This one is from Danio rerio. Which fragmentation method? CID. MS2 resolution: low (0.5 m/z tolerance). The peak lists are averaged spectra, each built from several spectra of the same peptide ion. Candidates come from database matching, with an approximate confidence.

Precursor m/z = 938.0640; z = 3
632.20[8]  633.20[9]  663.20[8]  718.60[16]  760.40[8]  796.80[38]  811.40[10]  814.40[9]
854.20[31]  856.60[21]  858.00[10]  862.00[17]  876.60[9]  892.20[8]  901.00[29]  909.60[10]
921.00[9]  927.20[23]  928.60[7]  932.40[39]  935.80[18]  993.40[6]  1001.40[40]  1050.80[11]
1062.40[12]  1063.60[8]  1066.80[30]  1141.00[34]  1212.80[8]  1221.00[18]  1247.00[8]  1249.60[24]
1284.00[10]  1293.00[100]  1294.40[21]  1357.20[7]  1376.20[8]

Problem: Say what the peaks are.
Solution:
632.20,y4
760.40,y5
1062.40,y8
796.80,y12++
854.20,y13++
935.80,y14++
1001.40,y15++
1066.80,y16++
1221.00,y18++
814.40,y18+++
1293.00,y20++
1357.20,y21++
811.40,b7
932.40,prec-H2O+++
1063.60,y8 iso1

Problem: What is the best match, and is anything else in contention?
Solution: VESGC[+57.0215]FMMYDRPNYMGNQYFFR
Confidence in the match: 0.99

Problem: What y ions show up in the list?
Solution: y4, y5, y8, y12, y13, y14, y15, y16, y18, y20 and y21.

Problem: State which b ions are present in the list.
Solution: b7.

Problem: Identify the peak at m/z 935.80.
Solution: At m/z 935.80: y14++, corresponding to the last 14 residues (YDRPNYMGNQYFFR), charge 2+.